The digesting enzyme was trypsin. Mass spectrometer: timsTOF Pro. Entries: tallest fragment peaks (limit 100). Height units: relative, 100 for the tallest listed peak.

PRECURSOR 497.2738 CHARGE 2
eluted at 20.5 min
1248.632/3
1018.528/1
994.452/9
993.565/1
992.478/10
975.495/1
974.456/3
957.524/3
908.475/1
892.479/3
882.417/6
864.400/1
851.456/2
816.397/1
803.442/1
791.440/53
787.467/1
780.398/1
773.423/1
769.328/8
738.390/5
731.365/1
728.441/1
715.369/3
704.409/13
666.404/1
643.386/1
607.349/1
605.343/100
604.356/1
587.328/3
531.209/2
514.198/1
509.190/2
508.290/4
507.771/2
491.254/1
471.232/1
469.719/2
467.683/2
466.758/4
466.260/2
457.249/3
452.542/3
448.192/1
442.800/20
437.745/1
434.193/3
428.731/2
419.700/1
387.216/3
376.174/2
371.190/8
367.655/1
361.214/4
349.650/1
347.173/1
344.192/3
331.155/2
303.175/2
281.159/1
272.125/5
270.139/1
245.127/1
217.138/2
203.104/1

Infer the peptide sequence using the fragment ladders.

From precursor m/z 497.2738 and charge 2+, the neutral mass comes to 992.533 Da.

Series: y; read from: C-terminus; start: water plus a proton (19.018):
y ion 361.214: +342.196 = a gap that may be R + W (this step gives no order)
y ion 508.290: +147.076 = F
y ion 605.343: +97.053 = P
y ion 704.409: +99.066 = V
y ion 791.440: +87.031 = S
y ion 892.479: +101.039 = T
Difference between MH+ and the last y ion: 101.06 = T

What the steps support is TTSVPF[342.196]; they leave the rest open.

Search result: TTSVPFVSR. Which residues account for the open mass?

- VSR: calculated 342.202, observed 342.196
The whole peptide comes to 992.529 Da, against 992.533 measured.

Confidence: 99%
Assignments: 361.214 -> y_3 | 508.290 -> y_4 | 605.343 -> y_5 | 303.175 -> y_5++ | 704.409 -> y_6 | 791.440 -> y_7 | 892.479 -> y_8 | 203.104 -> b_2 | 245.127 -> y_2-NH3 | 344.192 -> y_3-NH3 | 491.254 -> y_4-NH3 | 587.328 -> y_5-H2O | 773.423 -> y_7-H2O | 387.216 -> y_7-H2O++ | 437.745 -> y_8-H2O++ | 272.125 -> b_3-H2O | 371.190 -> b_4-H2O